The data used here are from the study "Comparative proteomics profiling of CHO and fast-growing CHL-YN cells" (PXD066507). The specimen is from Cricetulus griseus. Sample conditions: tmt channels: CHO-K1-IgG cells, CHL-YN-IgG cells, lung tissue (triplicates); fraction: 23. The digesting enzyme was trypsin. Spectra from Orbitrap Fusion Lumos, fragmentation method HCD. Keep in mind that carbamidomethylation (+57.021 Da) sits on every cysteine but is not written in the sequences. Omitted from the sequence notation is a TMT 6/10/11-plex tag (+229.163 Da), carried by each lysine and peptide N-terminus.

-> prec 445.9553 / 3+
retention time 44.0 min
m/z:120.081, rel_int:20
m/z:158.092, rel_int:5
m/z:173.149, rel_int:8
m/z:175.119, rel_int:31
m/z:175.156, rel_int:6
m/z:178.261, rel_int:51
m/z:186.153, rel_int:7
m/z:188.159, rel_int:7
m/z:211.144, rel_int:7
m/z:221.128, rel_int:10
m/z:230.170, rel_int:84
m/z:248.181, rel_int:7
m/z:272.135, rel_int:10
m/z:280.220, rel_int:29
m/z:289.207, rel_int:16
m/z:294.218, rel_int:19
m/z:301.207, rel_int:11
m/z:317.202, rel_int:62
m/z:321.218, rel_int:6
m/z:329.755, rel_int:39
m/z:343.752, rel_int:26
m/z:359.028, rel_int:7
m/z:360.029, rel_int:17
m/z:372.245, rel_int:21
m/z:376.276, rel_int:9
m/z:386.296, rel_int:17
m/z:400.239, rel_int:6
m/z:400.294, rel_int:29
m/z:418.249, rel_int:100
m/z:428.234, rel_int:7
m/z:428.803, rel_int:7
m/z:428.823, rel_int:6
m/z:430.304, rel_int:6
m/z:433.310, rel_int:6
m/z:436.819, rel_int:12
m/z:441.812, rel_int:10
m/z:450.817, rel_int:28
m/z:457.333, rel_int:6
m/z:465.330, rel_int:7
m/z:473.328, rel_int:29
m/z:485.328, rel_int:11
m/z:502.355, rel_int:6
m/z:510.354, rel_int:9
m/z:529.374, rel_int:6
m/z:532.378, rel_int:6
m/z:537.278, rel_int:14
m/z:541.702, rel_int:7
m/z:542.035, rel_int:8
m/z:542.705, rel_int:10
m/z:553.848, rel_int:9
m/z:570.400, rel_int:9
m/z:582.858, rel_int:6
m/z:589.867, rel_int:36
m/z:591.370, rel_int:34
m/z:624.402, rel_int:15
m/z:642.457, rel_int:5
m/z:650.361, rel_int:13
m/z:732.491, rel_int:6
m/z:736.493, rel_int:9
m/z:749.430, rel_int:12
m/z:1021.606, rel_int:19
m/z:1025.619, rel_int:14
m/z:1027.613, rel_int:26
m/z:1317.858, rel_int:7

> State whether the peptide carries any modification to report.
Negative.

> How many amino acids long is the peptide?
Residues: 7.

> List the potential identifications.
KVITFNR [0.99]

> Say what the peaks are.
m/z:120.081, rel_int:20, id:F immonium
m/z:158.092, rel_int:5, id:y(1)-17
m/z:173.149, rel_int:8, id:?
m/z:175.119, rel_int:31, id:y(1)
m/z:175.156, rel_int:6, id:?
m/z:178.261, rel_int:51, id:?
m/z:186.153, rel_int:7, id:?
m/z:188.159, rel_int:7, id:?
m/z:211.144, rel_int:7, id:?
m/z:221.128, rel_int:10, id:?
m/z:230.170, rel_int:84, id:intact tag
m/z:248.181, rel_int:7, id:?
m/z:272.135, rel_int:10, id:y(2)-17
m/z:280.220, rel_int:29, id:?
m/z:289.207, rel_int:16, id:?
m/z:294.218, rel_int:19, id:b(1)^2
m/z:301.207, rel_int:11, id:?
m/z:317.202, rel_int:62, id:?
m/z:321.218, rel_int:6, id:?
m/z:329.755, rel_int:39, id:?
m/z:343.752, rel_int:26, id:b(2)^2
m/z:359.028, rel_int:7, id:?
m/z:360.029, rel_int:17, id:?
m/z:372.245, rel_int:21, id:?
m/z:376.276, rel_int:9, id:?
m/z:386.296, rel_int:17, id:?
m/z:400.239, rel_int:6, id:?
m/z:400.294, rel_int:29, id:b(3)^2
m/z:418.249, rel_int:100, id:?
m/z:428.234, rel_int:7, id:?
m/z:428.803, rel_int:7, id:?
m/z:428.823, rel_int:6, id:?
m/z:430.304, rel_int:6, id:?
m/z:433.310, rel_int:6, id:?
m/z:436.819, rel_int:12, id:?
m/z:441.812, rel_int:10, id:b(4)-18^2
m/z:450.817, rel_int:28, id:b(4)^2
m/z:457.333, rel_int:6, id:?
m/z:465.330, rel_int:7, id:?
m/z:473.328, rel_int:29, id:?
m/z:485.328, rel_int:11, id:?
m/z:502.355, rel_int:6, id:?
m/z:510.354, rel_int:9, id:?
m/z:529.374, rel_int:6, id:?
m/z:532.378, rel_int:6, id:?
m/z:537.278, rel_int:14, id:y(4)
m/z:541.702, rel_int:7, id:?
m/z:542.035, rel_int:8, id:?
m/z:542.705, rel_int:10, id:?
m/z:553.848, rel_int:9, id:?
m/z:570.400, rel_int:9, id:?
m/z:582.858, rel_int:6, id:?
m/z:589.867, rel_int:36, id:?
m/z:591.370, rel_int:34, id:?
m/z:624.402, rel_int:15, id:?
m/z:642.457, rel_int:5, id:?
m/z:650.361, rel_int:13, id:y(5)
m/z:732.491, rel_int:6, id:?
m/z:736.493, rel_int:9, id:?
m/z:749.430, rel_int:12, id:y(6)
m/z:1021.606, rel_int:19, id:?
m/z:1025.619, rel_int:14, id:?
m/z:1027.613, rel_int:26, id:?
m/z:1317.858, rel_int:7, id:?

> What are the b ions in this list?
b1, b2, b3 and b4.